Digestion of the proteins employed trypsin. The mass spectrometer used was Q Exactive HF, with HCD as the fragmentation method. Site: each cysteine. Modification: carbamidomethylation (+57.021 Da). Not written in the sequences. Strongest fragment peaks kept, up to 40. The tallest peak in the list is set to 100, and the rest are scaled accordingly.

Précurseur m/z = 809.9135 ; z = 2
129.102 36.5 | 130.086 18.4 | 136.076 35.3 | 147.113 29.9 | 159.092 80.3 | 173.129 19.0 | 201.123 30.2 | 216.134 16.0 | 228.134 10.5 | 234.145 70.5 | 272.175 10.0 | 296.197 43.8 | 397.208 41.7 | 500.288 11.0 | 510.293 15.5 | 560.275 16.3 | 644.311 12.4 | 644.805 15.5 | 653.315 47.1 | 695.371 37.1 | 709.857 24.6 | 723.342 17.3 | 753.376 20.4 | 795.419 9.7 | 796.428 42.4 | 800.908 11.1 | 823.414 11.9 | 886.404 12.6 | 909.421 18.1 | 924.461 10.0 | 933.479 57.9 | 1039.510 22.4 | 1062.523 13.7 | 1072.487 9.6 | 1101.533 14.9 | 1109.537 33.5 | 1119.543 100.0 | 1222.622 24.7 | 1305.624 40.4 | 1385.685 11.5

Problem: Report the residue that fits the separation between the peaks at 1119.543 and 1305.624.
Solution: Here the gap is 186.081, a match for tryptophan (W) with its residue mass of 186.079.

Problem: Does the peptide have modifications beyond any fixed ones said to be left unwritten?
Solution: None to report.

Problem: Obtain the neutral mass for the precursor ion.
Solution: Neutral mass = 2 × (m/z − 1.00728) = 1617.812 Da.

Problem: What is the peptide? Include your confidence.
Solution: LSLWGEHTGQLYSK, probability 99%

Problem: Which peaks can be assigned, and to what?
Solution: y1 at 147.113, y2 at 234.145, y3 at 397.208, y4 at 510.293, y6 at 695.371, y7 at 796.428, y8 at 933.479, y9 at 1062.523, y10 at 1119.543, y10(2+) at 560.275, y11 at 1305.624, y11(2+) at 653.315, y12(2+) at 709.857, y13(2+) at 753.376, b2 at 201.123, b4 at 500.288, b7 at 823.414, b8 at 924.461, b10 at 1109.537, b11 at 1222.622, b12 at 1385.685, y1-H2O at 129.102, y1-NH3 at 130.086, y2-H2O at 216.134, y10-H2O at 1101.533, y11-H2O(2+) at 644.311, y11-NH3(2+) at 644.805, b3-H2O at 296.197, a2 at 173.129, a7 at 795.419, prec-H2O(2+) at 800.908, Imm-Y at 136.076, Imm-W at 159.092